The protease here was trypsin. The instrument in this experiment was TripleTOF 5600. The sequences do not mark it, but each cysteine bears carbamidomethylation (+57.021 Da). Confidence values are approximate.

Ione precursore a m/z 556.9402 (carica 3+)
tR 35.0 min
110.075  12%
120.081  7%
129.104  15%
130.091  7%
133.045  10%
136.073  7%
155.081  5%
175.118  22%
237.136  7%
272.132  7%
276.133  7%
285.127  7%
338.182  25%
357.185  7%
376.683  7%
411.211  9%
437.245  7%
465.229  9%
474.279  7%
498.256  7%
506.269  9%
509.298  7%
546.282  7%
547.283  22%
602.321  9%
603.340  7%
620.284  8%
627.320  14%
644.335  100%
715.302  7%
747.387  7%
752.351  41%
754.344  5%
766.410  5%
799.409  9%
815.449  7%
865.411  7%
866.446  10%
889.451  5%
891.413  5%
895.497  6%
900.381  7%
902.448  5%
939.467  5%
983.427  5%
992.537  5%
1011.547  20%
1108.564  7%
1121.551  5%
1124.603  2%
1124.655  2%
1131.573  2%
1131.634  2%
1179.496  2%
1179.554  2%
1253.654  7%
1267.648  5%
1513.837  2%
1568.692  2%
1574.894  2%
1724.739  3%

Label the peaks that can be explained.
644.335: y6; 752.351: b7; 338.182: b3; 547.283: y5; 175.118: y1; 627.320: y6-NH3; 237.136: int. HV; 272.132: y2-H2O; 376.683: b7^2+; 437.245: b4; 155.081: int. PG; 1179.554: b11

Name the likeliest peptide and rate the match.
SLHVAEDICPGVTDR
Confidence: 0.99

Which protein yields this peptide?
non-specific serine/threonine protein kinase (A0A8C1ICY9), residues 383 to 397 (not unique: other genes encoding it, 18).